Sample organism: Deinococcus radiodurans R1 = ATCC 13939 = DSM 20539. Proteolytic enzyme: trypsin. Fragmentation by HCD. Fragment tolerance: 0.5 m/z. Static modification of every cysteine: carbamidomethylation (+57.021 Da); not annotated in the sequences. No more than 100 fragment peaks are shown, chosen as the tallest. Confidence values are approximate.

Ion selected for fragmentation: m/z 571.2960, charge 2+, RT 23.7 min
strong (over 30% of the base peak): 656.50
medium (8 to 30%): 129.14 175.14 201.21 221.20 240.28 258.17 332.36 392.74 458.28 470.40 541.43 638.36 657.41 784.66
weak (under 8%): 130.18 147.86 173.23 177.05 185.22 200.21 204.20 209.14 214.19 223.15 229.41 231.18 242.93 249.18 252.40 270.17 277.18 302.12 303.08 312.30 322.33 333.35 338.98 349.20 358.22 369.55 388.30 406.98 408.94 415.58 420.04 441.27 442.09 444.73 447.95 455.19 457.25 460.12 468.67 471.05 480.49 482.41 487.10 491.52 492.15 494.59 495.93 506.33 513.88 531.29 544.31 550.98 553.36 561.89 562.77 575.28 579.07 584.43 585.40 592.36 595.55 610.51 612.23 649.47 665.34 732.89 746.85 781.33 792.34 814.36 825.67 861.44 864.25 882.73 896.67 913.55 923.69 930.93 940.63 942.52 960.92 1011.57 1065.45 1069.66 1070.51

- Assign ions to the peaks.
  656.50 y6
784.66 y7
541.43 y5-H2O
392.74 y7++
657.41 y6 iso1
201.21 a2
175.14 y1
638.36 y6-H2O
458.28 y4
229.41 b2
913.55 y8
358.22 b3

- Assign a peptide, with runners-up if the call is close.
  DLEKPTPADR
Assignment confidence: almost certain, 99%
Runners-up: -

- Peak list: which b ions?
  b2 and b3.

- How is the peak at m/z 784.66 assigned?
  The ion observed at m/z 784.66 is y7. It represents the last 7 residues (KPTPADR), charge 1+.

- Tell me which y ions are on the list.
  y1, y4, y6, y7 and y8.

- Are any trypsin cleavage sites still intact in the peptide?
  None present.